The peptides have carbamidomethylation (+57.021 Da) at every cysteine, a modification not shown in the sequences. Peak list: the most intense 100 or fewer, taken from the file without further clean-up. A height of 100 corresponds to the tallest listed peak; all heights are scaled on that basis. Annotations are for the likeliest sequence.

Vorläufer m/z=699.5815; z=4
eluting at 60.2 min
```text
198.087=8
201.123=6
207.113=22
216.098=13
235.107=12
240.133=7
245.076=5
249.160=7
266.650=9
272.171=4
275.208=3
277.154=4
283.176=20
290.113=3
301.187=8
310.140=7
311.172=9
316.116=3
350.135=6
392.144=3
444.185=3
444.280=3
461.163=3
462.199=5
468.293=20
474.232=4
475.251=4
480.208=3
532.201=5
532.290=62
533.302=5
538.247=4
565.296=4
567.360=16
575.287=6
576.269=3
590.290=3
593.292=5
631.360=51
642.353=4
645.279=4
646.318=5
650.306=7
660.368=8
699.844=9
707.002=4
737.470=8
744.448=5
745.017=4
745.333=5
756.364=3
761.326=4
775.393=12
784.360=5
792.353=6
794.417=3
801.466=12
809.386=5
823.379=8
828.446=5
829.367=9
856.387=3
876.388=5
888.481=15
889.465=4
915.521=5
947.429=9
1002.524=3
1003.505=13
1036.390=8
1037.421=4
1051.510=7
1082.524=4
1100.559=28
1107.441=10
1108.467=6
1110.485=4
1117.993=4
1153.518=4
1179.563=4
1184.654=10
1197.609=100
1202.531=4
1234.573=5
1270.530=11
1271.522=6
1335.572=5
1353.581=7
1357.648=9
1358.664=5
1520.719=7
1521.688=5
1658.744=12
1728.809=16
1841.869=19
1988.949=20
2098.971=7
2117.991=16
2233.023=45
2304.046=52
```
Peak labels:
  275.21 y2 +KK
  660.37 y5 +EQQ
  775.39 y6 +D
  888.48 y7 +L
  1003.51 y8 +D
  1100.56 y9 +P
  1197.61 y10 +P
  1357.65 y11 +C
  1520.72 y12 +Y
  1728.81 y14 +AH
  1841.87 y15 +L
  1988.95 y16 +F
  2117.99 y17 +E
  2233.02 y18 +D
  745.02 y18^3
  2304.05 y19 +A
  216.10 b3 +AGS
  642.35 y5-18
  856.39 y14-17^2
  198.09 b3-18
  311.17 b4-18
  474.23 b5-18
  201.12 internal SI
  207.11 internal YA-28
  235.11 internal YA
  245.08 internal DE
  249.16 internal IY-28
  277.15 internal IY
  310.14 internal PPD
  316.12 internal ADE
  350.14 internal YAD
  392.14 internal DEF
  461.16 internal HYC
  532.20 internal AHYC
  538.25 internal PPDLD
Putative peptide: AGSIYADEFLAHYCPPDLDEQQKK
Confidence in the match: 99%
PTMs: only the fixed ones
Precursor mass error: +2.2 ppm
Matched intensity: 50%
Bond coverage: 16 of 23
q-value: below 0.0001
From protein: RanBD1 domain-containing protein (SMACR_06564, A0A8S8ZUH4)

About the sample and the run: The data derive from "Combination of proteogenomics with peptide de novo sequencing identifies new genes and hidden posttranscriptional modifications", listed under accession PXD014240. Sample from Sordaria macrospora. Conditions of this sample: strain: R19027 (wild type); genotype: wild type; genome: PRJNA391581; material: mycelium; time: 7 days; medium: BMM liquid medium; method: trypsin digestion, pH 8. The peptides result from digestion with trypsin.